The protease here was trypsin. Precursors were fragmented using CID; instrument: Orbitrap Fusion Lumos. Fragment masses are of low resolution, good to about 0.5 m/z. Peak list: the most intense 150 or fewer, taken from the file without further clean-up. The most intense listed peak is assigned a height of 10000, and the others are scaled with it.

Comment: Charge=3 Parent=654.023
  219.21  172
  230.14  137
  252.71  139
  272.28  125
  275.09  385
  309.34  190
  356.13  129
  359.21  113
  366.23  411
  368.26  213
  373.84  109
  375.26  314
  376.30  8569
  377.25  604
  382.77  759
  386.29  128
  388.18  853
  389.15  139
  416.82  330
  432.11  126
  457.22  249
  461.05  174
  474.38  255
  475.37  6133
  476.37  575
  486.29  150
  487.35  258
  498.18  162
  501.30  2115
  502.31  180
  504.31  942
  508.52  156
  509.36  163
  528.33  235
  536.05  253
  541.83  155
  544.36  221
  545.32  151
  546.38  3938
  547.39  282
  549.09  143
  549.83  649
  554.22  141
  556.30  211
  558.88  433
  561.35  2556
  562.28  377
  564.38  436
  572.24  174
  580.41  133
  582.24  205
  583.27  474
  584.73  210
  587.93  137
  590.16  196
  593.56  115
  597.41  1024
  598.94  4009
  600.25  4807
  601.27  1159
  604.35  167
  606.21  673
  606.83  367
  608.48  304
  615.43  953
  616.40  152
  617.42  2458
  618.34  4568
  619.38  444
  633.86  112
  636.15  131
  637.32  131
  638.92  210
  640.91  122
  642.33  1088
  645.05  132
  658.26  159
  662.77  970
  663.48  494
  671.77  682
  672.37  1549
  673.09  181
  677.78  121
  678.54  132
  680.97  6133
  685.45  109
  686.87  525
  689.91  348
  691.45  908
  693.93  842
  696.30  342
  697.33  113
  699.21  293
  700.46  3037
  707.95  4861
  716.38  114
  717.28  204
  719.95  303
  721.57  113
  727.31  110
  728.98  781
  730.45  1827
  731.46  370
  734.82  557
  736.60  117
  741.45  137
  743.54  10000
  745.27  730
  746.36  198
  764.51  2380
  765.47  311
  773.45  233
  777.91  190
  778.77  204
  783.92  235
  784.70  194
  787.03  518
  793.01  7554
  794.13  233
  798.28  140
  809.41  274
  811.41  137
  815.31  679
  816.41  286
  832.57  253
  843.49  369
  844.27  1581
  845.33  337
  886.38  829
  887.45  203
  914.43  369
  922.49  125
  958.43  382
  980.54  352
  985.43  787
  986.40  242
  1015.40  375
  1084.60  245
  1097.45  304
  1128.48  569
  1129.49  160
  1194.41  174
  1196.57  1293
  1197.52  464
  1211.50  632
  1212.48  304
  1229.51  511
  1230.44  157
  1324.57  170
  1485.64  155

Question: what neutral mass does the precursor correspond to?
The expression (m/z − 1.00728) × 3 evaluates to 1959.047 Da.

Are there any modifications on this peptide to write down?
Yes (carbamidomethylation on C2 and a TMT 6/10/11-plex tag on K16).

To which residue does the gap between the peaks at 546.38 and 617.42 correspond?
gap=71.04; residue=alanine (A); residue mass=71.04

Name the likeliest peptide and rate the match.
NC[+57.0215]IIVPNGDNVFAAVK[+229.1629] (secure)

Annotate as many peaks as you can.
275.09 [b2]; 376.30 [y1]; 377.25 [y1 isotope]; 382.77 [y5 2+]; 388.18 [b3]; 389.15 [b3 isotope]; 475.37 [y2]; 476.37 [y2 isotope]; 501.30 [b4]; 502.31 [b4 isotope]; 546.38 [y3]; 547.39 [y3 isotope]; 583.27 [b5-NH3]; 598.94 [b11 2+]; 600.25 [b5]; 601.27 [b5 isotope]; 617.42 [y4]; 680.97 [y11 2+]; 707.95 [b13 2+]; 730.45 [y12 2+]; 743.54 [b14 2+]; 764.51 [y5]; 765.47 [y5 isotope]; 787.03 [y13 2+]; 793.01 [b15 2+]; 843.49 [y14 2+]; 1097.45 [b10]; 1196.57 [b11]; 1197.52 [b11 isotope]

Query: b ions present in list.
b2, b3, b4, b5, b10, b11, b13, b14 and b15.

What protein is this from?
Putative histone PARylation factor 1-like (A8MVJ9), residues 152 to 167; it is shared, with other genes numbering 1.

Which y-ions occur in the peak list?
y1, y2, y3, y4, y5, y11, y12, y13 and y14.

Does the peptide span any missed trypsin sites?
No missed cleavages.